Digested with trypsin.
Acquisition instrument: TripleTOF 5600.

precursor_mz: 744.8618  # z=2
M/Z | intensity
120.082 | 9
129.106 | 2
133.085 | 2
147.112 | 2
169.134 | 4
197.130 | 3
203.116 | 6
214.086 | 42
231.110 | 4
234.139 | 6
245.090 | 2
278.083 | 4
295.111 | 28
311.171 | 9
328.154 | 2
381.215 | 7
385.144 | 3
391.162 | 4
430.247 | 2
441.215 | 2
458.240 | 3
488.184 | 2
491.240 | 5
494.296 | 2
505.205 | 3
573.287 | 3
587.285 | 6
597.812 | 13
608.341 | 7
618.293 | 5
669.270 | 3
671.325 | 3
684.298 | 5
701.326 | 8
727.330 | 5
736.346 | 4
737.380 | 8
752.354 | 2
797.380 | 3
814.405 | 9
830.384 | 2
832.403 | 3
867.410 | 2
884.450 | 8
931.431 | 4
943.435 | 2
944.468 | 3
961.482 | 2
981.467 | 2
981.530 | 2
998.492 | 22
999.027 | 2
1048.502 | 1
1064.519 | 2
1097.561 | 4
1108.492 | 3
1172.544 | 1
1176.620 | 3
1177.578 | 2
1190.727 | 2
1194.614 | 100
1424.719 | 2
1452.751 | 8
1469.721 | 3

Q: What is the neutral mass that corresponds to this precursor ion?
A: 1487.709 Da; that is (m/z − 1.00728) times 2.

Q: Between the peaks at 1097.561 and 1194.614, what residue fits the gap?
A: The match is proline (P): gap 97.053, residue mass 97.053.

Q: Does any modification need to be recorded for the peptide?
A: Yes, namely oxidation on M2.

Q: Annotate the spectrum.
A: 1194.614 (y10); 295.111 (b2); 998.492 (y8); 597.812 (y10++); 120.082 (F immonium); 311.171 (int PVN); 737.380 (y6); 884.450 (y7); 701.326 (int PVNFEN); 381.215 (y3); 608.341 (y5); 587.285 (int PVNFE); 1097.561 (y9); 169.134 (int PV-CO); 931.431 (b8-CH4SO); 391.162 (int NFE); 736.346 (p-NH3++); 671.325 (y11++); 505.205 (int NFEN); 458.240 (int PVNF); 197.130 (int PV); 494.296 (y4); 1177.578 (y10-NH3); 147.112 (y1); 981.467 (y8-NH3)

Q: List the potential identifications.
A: FM[Oxidation]PVNFENIFSK (98%)

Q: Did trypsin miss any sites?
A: No.

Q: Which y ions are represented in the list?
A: y1, y3, y4, y5, y6, y7, y8, y9, y10 and y11.

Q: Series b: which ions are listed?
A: b2.

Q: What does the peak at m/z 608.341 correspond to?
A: Peak m/z 608.341 -> y5: the last 5 residues (NIFSK), charge 1+.